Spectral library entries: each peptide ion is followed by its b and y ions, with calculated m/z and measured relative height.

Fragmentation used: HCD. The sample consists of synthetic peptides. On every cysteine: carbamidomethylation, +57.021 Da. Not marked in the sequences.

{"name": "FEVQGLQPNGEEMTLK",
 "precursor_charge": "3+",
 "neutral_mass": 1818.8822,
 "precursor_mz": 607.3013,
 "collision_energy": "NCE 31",
 "data": [[147.113,71,"y1"],[260.197,27,"y2"],[277.118,78,"b2"],[311.167,4,"y5++"],[361.245,39,"y3"],[375.689,1,"y6++"],[376.187,31,"b3"],[461.221,6,"y8++"],[492.285,17,"y4"],[504.245,14,"b4"],[509.747,47,"y9++"],[561.267,64,"b5"],[573.777,3,"y10++"],[621.328,23,"y5"],[674.351,33,"b6"],[750.370,14,"y6"],[772.393,2,"y14++"],[802.409,7,"b7"],[807.392,44,"y7"],[921.435,42,"y8"],[1018.487,100,"y9"]]}

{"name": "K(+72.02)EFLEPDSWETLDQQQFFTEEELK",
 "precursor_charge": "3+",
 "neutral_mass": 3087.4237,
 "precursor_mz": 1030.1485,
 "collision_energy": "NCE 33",
 "data": [[147.113,24,"y1"],[260.197,32,"y2"],[330.166,98,"b2"],[389.239,22,"y3"],[477.234,100,"b3"],[518.282,45,"y4"],[590.318,30,"b4"],[647.325,24,"y5"],[667.301,7,"b10++"],[719.361,76,"b5"],[748.372,68,"y6"],[895.441,67,"y7"],[1018.473,28,"b8"],[1042.509,89,"y8"],[1170.568,36,"y9"],[1204.552,15,"b9"],[1298.626,31,"y10"],[1333.595,10,"b10"],[1426.685,18,"y11"],[1541.712,45,"y12"]]}

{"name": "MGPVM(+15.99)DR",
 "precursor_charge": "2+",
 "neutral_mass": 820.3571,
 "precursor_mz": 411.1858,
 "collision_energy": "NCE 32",
 "data": [[175.119,20,"y1"],[189.069,19,"b2"],[268.628,2,"y4++"],[286.122,4,"b3"],[290.146,8,"y2"],[317.155,100,"y5++"],[345.666,32,"y6++"],[385.190,1,"b4"],[437.181,30,"y3"],[532.226,1,"b5"],[536.250,27,"y4"],[633.302,31,"y5"],[647.253,1,"b6"],[690.324,68,"y6"]]}

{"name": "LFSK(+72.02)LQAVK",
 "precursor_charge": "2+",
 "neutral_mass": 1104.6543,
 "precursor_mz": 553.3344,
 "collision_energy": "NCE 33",
 "data": [[147.113,25,"y1"],[246.181,6,"y2"],[261.160,20,"b2"],[317.218,11,"y3"],[423.258,3,"y7++"],[445.277,15,"y4"],[496.792,5,"y8++"],[548.308,3,"b4"],[558.361,20,"y5"],[758.477,14,"y6"],[845.509,100,"y7"],[992.578,19,"y8"]]}

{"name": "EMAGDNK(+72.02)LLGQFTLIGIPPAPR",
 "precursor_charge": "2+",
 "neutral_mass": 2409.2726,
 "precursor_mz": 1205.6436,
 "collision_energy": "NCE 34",
 "data": [[175.119,3,"y1"],[261.090,2,"b2"],[272.172,7,"y2"],[343.209,1,"y3"],[440.262,5,"y4"],[504.176,1,"b5"],[537.314,100,"y5"],[618.219,2,"b6"],[650.398,2,"y6"],[707.420,14,"y7"],[818.335,4,"b7"],[820.504,6,"y8"],[931.419,2,"b8"],[933.588,5,"y9"],[1034.636,7,"y10"],[1044.503,1,"b9"],[1101.525,1,"b10"],[1181.704,10,"y11"],[1309.763,5,"y12"],[1366.784,37,"y13"],[1479.868,21,"y14"],[1592.952,12,"y15"],[1793.068,2,"y16"]]}

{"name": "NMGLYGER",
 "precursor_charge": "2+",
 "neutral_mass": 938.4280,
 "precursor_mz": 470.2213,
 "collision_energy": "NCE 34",
 "data": [[175.119,22,"y1"],[246.091,19,"b2"],[303.112,8,"b3"],[304.162,2,"y2"],[361.183,18,"y3"],[524.246,35,"y4"],[637.330,18,"y5"],[694.352,100,"y6"],[825.392,6,"y7"]]}

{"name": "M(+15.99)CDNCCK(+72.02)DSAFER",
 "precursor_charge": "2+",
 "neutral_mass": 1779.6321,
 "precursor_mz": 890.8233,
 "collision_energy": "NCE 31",
 "data": [[175.119,82,"y1"],[304.162,72,"y2"],[451.230,63,"y3"],[522.267,49,"y4"],[542.740,3,"y8++"],[609.299,100,"y5"],[724.326,88,"y6"],[924.442,24,"y7"],[1358.546,19,"y10"],[1473.573,53,"y11"]]}